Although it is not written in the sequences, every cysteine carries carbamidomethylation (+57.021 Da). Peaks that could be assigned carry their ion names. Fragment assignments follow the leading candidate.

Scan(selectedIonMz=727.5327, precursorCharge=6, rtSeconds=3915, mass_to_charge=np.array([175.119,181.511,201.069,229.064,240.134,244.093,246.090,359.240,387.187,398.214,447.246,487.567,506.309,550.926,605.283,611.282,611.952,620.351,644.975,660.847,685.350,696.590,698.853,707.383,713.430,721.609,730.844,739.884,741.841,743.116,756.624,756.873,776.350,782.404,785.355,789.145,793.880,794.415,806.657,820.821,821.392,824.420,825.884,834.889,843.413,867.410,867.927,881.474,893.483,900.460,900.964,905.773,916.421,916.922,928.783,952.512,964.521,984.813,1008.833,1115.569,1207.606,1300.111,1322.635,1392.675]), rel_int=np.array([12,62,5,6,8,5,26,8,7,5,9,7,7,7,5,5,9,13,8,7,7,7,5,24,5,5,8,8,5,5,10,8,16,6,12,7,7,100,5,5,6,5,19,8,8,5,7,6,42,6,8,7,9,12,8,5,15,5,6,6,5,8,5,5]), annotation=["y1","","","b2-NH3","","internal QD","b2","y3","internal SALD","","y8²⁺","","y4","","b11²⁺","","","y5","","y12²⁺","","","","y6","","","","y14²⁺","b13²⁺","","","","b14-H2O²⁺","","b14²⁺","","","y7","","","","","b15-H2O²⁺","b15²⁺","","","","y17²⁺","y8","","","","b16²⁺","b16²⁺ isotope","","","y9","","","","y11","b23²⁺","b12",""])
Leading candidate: MNPEESSAHLLICSVYVAQDKPELAVSALDQAVSSNFAIR
P(correct): 0.90
Calculated monoisotopic mass: 4359.1515 Da; Precursor error: +0.2 ppm; Cleavages seen: 19 of 39; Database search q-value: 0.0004

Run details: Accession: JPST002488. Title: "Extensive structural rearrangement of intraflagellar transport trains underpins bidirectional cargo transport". Species sampled: Chlamydomonas reinhardtii. Enzyme: trypsin. MS instrument: Orbitrap Eclipse.